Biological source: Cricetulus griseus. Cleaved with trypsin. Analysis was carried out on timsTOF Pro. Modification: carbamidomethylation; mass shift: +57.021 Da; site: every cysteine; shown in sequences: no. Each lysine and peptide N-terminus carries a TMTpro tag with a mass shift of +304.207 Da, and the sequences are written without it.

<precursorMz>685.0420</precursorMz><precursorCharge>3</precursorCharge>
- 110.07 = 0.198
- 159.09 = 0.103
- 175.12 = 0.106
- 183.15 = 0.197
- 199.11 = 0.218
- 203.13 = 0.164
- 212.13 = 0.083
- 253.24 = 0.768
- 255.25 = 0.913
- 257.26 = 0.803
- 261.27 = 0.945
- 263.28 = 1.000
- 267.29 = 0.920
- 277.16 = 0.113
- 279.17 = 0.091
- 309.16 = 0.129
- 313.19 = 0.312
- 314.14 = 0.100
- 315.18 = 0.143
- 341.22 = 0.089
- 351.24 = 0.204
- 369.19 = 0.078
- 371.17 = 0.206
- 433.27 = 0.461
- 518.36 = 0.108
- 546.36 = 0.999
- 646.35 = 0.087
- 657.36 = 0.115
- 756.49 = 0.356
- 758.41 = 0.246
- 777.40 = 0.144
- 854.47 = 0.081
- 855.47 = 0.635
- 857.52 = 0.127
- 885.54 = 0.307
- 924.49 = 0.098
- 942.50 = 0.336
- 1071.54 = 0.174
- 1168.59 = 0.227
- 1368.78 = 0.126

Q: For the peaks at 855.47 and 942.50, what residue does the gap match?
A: The separation is 87.03, consistent with serine (S) at residue mass 87.03.

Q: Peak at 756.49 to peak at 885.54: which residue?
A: With a residue mass of 129.04, glutamate (E) matches the gap of 129.05.

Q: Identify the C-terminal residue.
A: Arginine (R).

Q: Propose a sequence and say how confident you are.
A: QLPLEPESPTGQISPR [very high, 99%]

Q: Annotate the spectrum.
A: 175.12 (y1), 314.14 (int(PES)), 433.27 (b1), 518.36 (a2), 546.36 (b2), 657.36 (y6), 756.49 (b4), 758.41 (y7), 855.47 (y8), 885.54 (b5), 924.49 (y9-H2O), 942.50 (y9), 1071.54 (y10), 1168.59 (y11)